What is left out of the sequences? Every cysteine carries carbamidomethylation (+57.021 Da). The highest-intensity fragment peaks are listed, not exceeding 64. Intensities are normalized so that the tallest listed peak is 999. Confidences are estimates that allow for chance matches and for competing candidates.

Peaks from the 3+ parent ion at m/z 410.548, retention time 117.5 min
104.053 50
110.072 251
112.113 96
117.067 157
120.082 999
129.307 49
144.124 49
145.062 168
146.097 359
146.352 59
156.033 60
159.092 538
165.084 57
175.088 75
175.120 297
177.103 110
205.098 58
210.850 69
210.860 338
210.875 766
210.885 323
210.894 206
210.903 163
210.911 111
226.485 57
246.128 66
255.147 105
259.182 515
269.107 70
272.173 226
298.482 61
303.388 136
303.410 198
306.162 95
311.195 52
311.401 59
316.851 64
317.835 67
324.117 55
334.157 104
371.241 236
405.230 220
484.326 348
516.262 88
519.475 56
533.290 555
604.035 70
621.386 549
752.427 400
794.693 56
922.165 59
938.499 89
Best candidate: SGFWMHLVPR
Assignment confidence: confident, 99%
Alternatives: nothing close
Modifications: none
Explained intensity: 49%
Backbone bonds with an ion: 8 of 9
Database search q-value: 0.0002
Protein: Cytochrome P450 9b2 (Cyp9b2, Q9V4I1)
Protein positions: 495-504
Neutral mass: 1228.622 Da
Residues whose order the peaks leave open: S1-G2
Marked peaks: 104.053 = imm M; 110.072 = imm H; 117.067 = a(2)+; 120.082 = imm F; 145.062 = b(2)+; 159.092 = imm W; 175.120 = y(1)+; 177.103 = GF-CO internal; 205.098 = GF internal; 255.147 = y(2)-NH3+; 269.107 = MH internal; 272.173 = y(2)+; 306.162 = FW-CO internal; 311.195 = y(5)++; 334.157 = FW internal; 371.241 = y(3)+; 484.326 = y(4)+; 621.386 = y(5)+; 752.427 = y(6)+; 938.499 = y(7)+

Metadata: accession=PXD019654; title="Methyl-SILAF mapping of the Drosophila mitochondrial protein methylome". The sample analysed here came from Drosophila melanogaster. The digest was prepared with trypsin. Ions fragmented via HCD.